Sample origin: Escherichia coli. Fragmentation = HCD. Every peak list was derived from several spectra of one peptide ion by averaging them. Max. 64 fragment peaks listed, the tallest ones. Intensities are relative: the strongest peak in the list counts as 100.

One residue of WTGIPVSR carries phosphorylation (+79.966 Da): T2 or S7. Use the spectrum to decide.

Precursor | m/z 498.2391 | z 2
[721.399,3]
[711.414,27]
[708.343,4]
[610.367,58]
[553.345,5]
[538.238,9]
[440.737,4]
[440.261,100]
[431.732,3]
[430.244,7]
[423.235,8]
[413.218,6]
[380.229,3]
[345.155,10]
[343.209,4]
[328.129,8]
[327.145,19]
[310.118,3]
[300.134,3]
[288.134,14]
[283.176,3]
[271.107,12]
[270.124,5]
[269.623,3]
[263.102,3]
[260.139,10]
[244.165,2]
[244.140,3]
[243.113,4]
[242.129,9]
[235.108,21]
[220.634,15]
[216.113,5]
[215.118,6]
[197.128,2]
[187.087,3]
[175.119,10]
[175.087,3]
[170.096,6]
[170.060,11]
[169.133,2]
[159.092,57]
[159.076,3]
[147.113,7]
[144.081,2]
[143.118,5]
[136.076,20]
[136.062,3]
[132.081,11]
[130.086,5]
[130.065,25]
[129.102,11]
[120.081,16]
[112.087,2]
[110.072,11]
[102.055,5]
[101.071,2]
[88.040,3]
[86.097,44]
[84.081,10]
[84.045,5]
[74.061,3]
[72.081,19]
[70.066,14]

The modification must be on S7, not on T2, to fit b2 at 288.134, b3 at 345.155 and y4 at 538.238. Site = S7; peptide = WTGIPVS[Phospho]R.

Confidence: 99%
Assigned peaks:
imm(P) 70.066
imm(V) 72.081
imm(T) 74.061
imm(L/I) 86.097
imm(R-NH3) 112.087
int TG 159.076
imm(W) 159.092
int PV-CO 169.133
y1 175.119
int PV 197.128
y4-H3PO4 2+ 220.634
y2-H3PO4 244.140
a2 260.139
y4 2+ 269.623
b2-H2O 270.124
b2 288.134
b3-H2O 327.145
y3-H3PO4 343.209
b3 345.155
y4-H3PO4 440.261
y4 538.238
y5-H3PO4 553.345
y6-H3PO4 610.367
y6 708.343
y7-H3PO4 711.414